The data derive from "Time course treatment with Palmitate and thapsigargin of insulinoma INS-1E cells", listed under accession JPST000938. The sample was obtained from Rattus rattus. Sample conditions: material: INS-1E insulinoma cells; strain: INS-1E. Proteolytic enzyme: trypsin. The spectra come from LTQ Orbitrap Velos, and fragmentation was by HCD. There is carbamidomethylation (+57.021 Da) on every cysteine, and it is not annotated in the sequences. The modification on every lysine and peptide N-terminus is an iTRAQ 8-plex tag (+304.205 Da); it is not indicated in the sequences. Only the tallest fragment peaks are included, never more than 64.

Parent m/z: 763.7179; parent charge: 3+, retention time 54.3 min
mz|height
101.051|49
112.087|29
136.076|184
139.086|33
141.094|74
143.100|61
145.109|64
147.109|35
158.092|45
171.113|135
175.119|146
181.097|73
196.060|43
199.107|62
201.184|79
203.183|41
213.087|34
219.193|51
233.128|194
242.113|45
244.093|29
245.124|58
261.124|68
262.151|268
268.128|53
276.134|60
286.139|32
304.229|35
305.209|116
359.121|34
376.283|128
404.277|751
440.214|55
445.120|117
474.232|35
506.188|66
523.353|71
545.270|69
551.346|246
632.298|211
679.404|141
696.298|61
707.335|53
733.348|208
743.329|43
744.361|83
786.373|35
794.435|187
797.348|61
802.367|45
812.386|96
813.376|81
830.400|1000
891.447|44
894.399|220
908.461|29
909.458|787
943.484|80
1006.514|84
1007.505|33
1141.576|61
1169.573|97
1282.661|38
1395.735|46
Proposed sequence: VFQDDPYLIPTSAM(ox)ESR
Reliability: 0.99
Mods: oxidation on M14 | Calculated monoisotopic mass: 2288.1302 Da | Precursor mass error: +0.7 ppm | Protein match: Small ribosomal subunit protein mS39 (Ptcd3, A0A8I6ANU2) | Location: 113-129 | Observed mass: 2288.132 Da | Specificity: one end was not made by the enzyme
Fragment ions:
ion	m/z
y1	175.119
y2	262.151
y6	696.298
y7	797.348
y8	894.399
b1	404.277
b2	551.346
b3	679.404
b4	794.435
b5	909.458
b6	1006.514
b7	1169.573
b8	1282.661
b9	1395.735
y1-NH3	158.092
y2-NH3	245.124
y4-CH4SO	474.232
y5-CH4SO	545.270
y6-CH4SO	632.298
y7-CH4SO	733.348
y8-CH4SO	830.400
y9-CH4SO	943.484
b5-H2O	891.447
a1	376.283
a2	523.353
a7	1141.576
internal-PT-CO	171.113
internal-PT-H2O	181.097
internal-PT	199.107
internal-DP	213.087
internal-PY-CO	233.128
internal-QD	244.093
internal-PY	261.124
internal-PTS-H2O	268.128
internal-FQ	276.134
internal-PTS	286.139
internal-QDD	359.121
internal-FQDD	506.188
immonium R-NH3	112.087
immonium Y	136.076
tag ion	305.209
b6 13C	1007.505